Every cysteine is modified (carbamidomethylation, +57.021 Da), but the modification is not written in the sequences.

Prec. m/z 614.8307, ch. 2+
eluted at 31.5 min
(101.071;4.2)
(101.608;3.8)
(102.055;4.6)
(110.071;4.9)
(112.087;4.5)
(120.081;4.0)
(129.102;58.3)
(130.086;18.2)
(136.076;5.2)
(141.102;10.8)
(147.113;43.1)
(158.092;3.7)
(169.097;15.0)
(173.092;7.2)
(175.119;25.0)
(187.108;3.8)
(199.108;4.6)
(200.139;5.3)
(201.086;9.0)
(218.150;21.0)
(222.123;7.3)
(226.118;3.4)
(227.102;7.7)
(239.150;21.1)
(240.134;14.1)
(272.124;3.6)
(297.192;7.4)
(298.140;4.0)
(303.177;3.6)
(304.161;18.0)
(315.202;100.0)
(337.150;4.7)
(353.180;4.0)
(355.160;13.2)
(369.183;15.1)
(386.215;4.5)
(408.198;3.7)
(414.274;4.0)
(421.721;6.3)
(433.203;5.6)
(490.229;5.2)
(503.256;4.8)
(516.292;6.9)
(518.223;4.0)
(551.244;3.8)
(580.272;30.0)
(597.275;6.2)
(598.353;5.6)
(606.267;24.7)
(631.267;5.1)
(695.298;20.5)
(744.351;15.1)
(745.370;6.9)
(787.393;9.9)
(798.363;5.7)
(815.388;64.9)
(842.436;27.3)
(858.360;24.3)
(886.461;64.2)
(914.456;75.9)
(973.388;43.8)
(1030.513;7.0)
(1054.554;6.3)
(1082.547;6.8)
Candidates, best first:
#1 REEESLAVPAK	99%
Mods: none
Molecular formula: C52H89N15O19
Calculated mass: 1227.6459 Da
Intensity explained: 53%
Bond coverage: 6 of 10
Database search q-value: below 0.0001
Protein match: Uncharacterized protein C19orf47 (C19orf47, Q8N9M1)
Protein positions: 189-199
Species: Homo sapiens
Stretches of unproven order: R1-S5
Fragment assignments: y1 (147.11) | y2 (218.15) | y3 (315.20) | y4 (414.27) | b5 (631.27) | b6 (744.35) | b7 (815.39) | b7^2 (408.20) | b8 (914.46) | b10 (1082.55) | y1-18 (129.10) | y1-17 (130.09) | y2-18 (200.14) | y3-18 (297.19) | b7-17 (798.36) | a7 (787.39) | a8 (886.46) | a10 (1054.55) | imm(E) (102.06) | imm(R-17) (112.09)

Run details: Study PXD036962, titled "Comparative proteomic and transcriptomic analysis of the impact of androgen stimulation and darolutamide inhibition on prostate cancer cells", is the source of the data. Sampled organism(s): Homo sapiens. Experimental condition: strain: VCaP; material: prostate cancer cell line. Peptides were produced with trypsin as the protease. The measurements used Q Exactive Plus as the mass spectrometer and HCD for fragmentation.